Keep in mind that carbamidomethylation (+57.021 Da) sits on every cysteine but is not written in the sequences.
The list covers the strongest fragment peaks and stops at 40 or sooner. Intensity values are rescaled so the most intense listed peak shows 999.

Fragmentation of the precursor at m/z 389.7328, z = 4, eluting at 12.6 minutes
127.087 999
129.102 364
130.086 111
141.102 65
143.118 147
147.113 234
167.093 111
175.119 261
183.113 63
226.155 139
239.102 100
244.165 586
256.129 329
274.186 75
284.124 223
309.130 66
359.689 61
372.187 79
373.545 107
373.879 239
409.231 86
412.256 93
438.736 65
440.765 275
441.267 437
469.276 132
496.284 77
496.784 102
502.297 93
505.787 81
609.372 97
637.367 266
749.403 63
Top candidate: [Carbamyl]-PAPKQTPRAPPKPK
ID confidence: low
Measured neutral mass: 1554.902 Da
Peak identities:
147.113: y1+
244.165: y2+
129.102: y1-H2O+
130.086: y1-NH3+
226.155: y2-H2O+

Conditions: The sample comes from Homo sapiens. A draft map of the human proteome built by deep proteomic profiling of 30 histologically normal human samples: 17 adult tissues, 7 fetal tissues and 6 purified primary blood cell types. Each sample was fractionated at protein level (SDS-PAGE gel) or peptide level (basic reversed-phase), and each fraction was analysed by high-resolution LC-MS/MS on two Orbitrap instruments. The sample: clinical group: histologically normal; time: adult; material: B cells; extract: SDS-PAGE gel protein fractionation; method: gel fractionation, LTQ Orbitrap Elite; fraction: 22. The sample was digested using trypsin. Fragmentation by HCD.